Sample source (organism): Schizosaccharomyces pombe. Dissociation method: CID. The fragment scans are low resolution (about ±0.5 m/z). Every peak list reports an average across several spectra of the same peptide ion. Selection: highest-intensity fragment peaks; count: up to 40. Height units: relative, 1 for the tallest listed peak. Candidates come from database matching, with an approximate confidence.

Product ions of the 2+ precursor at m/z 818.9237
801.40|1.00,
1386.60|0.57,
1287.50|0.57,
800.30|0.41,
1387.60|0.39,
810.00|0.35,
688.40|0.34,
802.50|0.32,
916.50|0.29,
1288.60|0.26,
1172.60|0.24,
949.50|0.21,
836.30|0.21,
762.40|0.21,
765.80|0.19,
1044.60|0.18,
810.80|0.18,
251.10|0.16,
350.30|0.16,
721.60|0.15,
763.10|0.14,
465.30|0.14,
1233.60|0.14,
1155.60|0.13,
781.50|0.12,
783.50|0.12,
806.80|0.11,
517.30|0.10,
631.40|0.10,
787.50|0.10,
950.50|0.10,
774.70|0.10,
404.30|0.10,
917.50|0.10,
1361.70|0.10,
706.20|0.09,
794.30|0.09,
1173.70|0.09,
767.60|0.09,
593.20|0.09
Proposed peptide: IHVDQQDLGNLQTR
Certainty: 99%
Modified residues: none
Molecular formula: C68H113N23O24
Organism: Schizosaccharomyces pombe
Stretches of unproven order: T13-R14
Peak labels:
404.30	y3
517.30	y4
631.40	y5
688.40	y6
801.40	y7
916.50	y8
1044.60	y9
1172.60	y10
1287.50	y11
1386.60	y12
762.40	y13^2
251.10	b2
350.30	b3
465.30	b4
593.20	b5
721.60	b6
836.30	b7
949.50	b8
1233.60	b11
1361.70	b12
783.50	y7-H2O
1155.60	y10-NH3
810.00	parent-H2O^2
802.50	y7 iso1
917.50	y8 iso1
950.50	b8 iso1
1173.70	y10 iso1
1288.60	y11 iso1
1387.60	y12 iso1